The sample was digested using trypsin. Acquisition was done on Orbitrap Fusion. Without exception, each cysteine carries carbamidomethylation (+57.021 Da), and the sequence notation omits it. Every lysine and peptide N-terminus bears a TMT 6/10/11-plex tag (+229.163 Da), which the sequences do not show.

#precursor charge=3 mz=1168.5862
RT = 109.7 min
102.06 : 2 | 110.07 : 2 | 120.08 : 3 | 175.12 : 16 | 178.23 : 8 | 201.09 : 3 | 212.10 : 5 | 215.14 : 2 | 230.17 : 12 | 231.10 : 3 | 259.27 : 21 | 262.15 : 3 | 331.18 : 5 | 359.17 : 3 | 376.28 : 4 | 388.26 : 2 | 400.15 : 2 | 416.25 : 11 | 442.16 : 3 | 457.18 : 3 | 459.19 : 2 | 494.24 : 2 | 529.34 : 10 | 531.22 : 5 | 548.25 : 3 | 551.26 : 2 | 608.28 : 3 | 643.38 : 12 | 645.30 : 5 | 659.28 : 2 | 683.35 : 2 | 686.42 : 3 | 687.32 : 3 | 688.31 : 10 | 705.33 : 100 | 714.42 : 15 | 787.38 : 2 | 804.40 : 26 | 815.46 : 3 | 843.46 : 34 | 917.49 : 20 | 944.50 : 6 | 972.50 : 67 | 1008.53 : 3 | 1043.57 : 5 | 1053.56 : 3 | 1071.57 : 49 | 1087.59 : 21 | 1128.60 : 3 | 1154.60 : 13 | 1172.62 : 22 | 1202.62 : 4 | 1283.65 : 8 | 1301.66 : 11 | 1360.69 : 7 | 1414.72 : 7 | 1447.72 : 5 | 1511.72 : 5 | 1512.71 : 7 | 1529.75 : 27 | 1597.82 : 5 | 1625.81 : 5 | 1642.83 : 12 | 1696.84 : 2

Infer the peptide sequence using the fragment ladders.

A precursor at m/z 1168.5862 with charge 3+ means a neutral mass of 3502.737 Da.

y ladder (C-terminus first), start = water + proton (19.018):
y1 175.12: +156.10 = R
y? 494.24: +319.12 = residues not identified by this step
y? 551.26: +57.02 = G
y? 608.28: +57.02 = G
y? 705.33: +97.05 = P
y? 804.40: +99.07 = V
y? 917.49: +113.09 = L/I
y? 1087.59: +170.10 = a gap consistent with A + V, or G + L/I
y? 1202.62: +115.03 = D
y? 1360.69: +158.07 = a gap consistent with A + S, or G + T
y? 1447.72: +87.03 = S
Gap between the last y ion and the whole peptide (MH+): 2056.02 = residues not identified by this step

b-ion series, N-terminus onward, starting at 1.007 (a proton):
b1 416.25: +415.24 = W with the terminal +229.16
b2 529.34: +113.09 = L/I
b3 643.38: +114.04 = N
b4 714.42: +71.04 = A
b5 843.46: +129.04 = E
b6 972.50: +129.04 = E
b7 1071.57: +99.07 = V
b8 1172.62: +101.05 = T
b9 1301.66: +129.04 = E
b11 1529.75: +228.09 = a gap consistent with M + P, or N + N
b12 1642.83: +113.08 = L/I

b 1642.83 plus y 1447.72 differs from the neutral mass plus two protons by 414.20 = residues not identified by this step

What the steps support is WLNAEEVTE{228.09}L{414.20}S{158.07}D{170.10}LVPGG{319.12}R; they leave the rest open. Any L could be I.

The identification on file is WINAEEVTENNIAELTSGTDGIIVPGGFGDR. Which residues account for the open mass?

NN accounts for the 228.09 gap (calc. 228.086).
AELT accounts for the 414.20 gap (calc. 414.211).
GT accounts for the 158.07 gap (calc. 158.069).
GI accounts for the 170.10 gap (calc. 170.106).
FGD accounts for the 319.12 gap (calc. 319.117).
The peptide's calculated mass is 3502.742 Da.

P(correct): 99%
Matched peaks: 102.06 is Imm-E; 120.08 is Imm-F; 175.12 is y1; 201.09 is int. AE; 212.10 is int. PGG; 215.14 is int. LT; 230.17 is intact tag; 231.10 is int. TE; 359.17 is int. PGGF; 388.26 is a1; 416.25 is b1; 459.19 is int. TENN; 494.24 is y4; 529.34 is b2; 531.22 is int. PGGFGD; 551.26 is y5; 608.28 is y6; 643.38 is b3; 686.42 is a4; 687.32 is y7-H2O; 688.31 is y7-NH3; 705.33 is y7; 714.42 is b4; 787.38 is y8-NH3; 804.40 is y8; 815.46 is a5; 843.46 is b5; 917.49 is y9; 944.50 is a6; 972.50 is b6; 1043.57 is a7; 1053.56 is b7-H2O; 1071.57 is b7; 1087.59 is y11; 1154.60 is b8-H2O; 1172.62 is b8; 1202.62 is y12; 1283.65 is b9-H2O; 1301.66 is b9; 1360.69 is y14; 1447.72 is y15; 1512.71 is b11-NH3; 1529.75 is b11; 1625.81 is b12-NH3; 1642.83 is b12; 1696.84 is b13-NH3